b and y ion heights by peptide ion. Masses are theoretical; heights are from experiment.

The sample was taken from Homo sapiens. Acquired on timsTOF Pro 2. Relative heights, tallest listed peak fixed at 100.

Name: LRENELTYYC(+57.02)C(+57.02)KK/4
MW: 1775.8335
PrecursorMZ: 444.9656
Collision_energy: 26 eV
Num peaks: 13
270.192 35 b2
275.208 31 y2
379.670 19 y5++
399.235 39 b3
428.730 26 b7++
435.238 42 y3
461.202 28 y6++
511.725 86 y7++
513.278 28 b4
595.269 43 y4
642.321 100 b5
758.332 35 y5
921.396 19 y6

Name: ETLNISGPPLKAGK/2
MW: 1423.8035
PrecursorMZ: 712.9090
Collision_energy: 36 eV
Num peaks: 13
403.266 20 y4
458.225 45 b4
516.350 35 y5
571.309 10 b5
613.403 45 y6
658.341 25 b6
710.456 48 y7
715.362 100 b7
767.477 66 y8
854.509 45 y9
967.594 66 y10
1081.636 9 y11
1194.720 39 y12

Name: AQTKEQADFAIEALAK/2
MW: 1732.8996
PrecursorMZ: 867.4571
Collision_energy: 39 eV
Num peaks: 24
218.150 50 y2
301.151 51 b3
331.234 25 y3
402.271 46 y4
429.246 41 b4
531.314 62 y5
558.288 63 b5
644.398 95 y6
686.347 11 b6
715.435 11 y7
757.384 90 b7
862.503 41 y8
872.411 45 b8
977.530 47 y9
1019.479 11 b9
1048.567 100 y10
1090.516 32 b10
1176.626 11 y11
1203.600 72 b11
1305.668 12 y12
1403.680 11 b13
1433.763 61 y13
1516.764 11 b14
1534.811 32 y14

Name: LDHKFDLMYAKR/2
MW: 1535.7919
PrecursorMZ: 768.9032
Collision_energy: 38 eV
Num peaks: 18
303.214 10 y2
366.177 100 b3
374.251 31 y3
494.272 63 b4
537.314 20 y4
641.341 31 b5
668.355 72 y5
756.367 26 b6
781.439 40 y6
869.452 24 b7
896.466 41 y7
1000.492 26 b8
1043.534 70 y8
1163.555 18 b9
1171.629 41 y9
1234.593 15 b10
1308.688 22 y10
1362.688 24 b11

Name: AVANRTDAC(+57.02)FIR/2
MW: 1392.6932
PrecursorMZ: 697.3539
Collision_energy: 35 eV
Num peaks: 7
595.302 98 y4
666.339 74 y5
728.369 79 b7
781.366 55 y6
799.406 100 b8
882.414 70 y7
959.436 94 b9

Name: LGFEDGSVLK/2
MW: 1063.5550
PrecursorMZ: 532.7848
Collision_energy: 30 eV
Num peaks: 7
359.265 74 y3
447.224 43 b4
503.319 100 y5
618.346 100 y6
747.388 92 y7
894.457 75 y8
951.478 62 y9

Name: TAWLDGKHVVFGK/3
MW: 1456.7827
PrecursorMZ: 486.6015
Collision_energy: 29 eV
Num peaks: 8
351.203 100 y3
450.271 57 y4
493.775 13 y9++
549.340 90 y5
550.317 48 y10++
643.356 51 y11++
686.398 70 y6
871.515 42 y8

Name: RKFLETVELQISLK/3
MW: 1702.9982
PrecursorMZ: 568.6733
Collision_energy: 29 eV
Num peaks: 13
260.197 100 y2
347.229 43 y3
415.753 51 y7++
432.272 9 b3
437.761 39 b7++
502.282 23 b8++
545.356 35 b4
558.824 44 b9++
674.398 62 b5
701.456 47 y6
830.498 40 y7
874.515 9 b7
1030.614 30 y9

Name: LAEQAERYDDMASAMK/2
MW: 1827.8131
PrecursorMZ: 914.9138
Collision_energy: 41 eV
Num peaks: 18
314.171 29 b3
349.190 100 y3
436.222 99 y4
507.260 52 y5
513.267 43 b5
638.300 67 y6
642.309 13 b6
753.327 51 y7
868.354 41 y8
1031.417 30 y9
1076.501 12 b9
1187.518 59 y10
1191.528 92 b10
1322.568 24 b11
1387.598 12 y12
1393.605 35 b12
1551.674 13 b14
1682.715 24 b15

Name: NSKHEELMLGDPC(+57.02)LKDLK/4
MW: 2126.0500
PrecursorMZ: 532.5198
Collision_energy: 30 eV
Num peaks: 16
260.197 89 y2
375.224 42 y3
419.706 79 b7++
437.247 51 y7++
485.227 53 b8++
503.319 41 y4
523.271 100 y9++
579.813 90 y10++
596.279 49 b5
616.403 36 y5
725.321 9 b6
776.433 14 y6
838.405 9 b7
873.486 40 y7
988.513 23 y8
1045.535 28 y9

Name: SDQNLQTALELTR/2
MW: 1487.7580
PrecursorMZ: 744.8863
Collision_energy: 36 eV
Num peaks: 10
445.168 100 b4
518.293 49 y4
558.252 31 b5
631.377 30 y5
686.310 49 b6
702.414 27 y6
803.462 62 y7
931.521 31 y8
1044.605 67 y9
1286.706 43 y11

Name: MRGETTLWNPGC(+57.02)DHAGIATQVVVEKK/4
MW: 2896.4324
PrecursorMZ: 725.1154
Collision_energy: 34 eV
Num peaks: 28
275.208 47 y2
404.250 36 y3
465.785 32 y8++
474.213 15 b4
488.239 13 b8++
501.303 14 y9++
503.319 15 y4
545.261 35 b9++
602.387 25 y5
621.874 29 y12++
676.308 49 b6
701.456 31 y6
702.313 26 b12++
789.392 100 b7
829.514 40 y7
856.443 38 y16++
904.970 31 y17++
961.991 25 y18++
975.472 25 b8
1001.599 26 y9
1034.970 31 b19++
1055.031 26 y19++
1089.515 29 b9
1098.999 16 b20++
1171.704 14 y11
1242.742 14 y12
1312.123 16 b24++
1518.646 7 b13

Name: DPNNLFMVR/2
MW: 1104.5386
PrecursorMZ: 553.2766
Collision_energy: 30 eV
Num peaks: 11
274.187 24 y2
327.130 19 b3
405.228 74 y3
441.173 41 b4
552.296 90 y4
554.257 50 b5
665.380 55 y5
701.325 24 b6
779.423 55 y6
893.466 100 y7
990.519 22 y8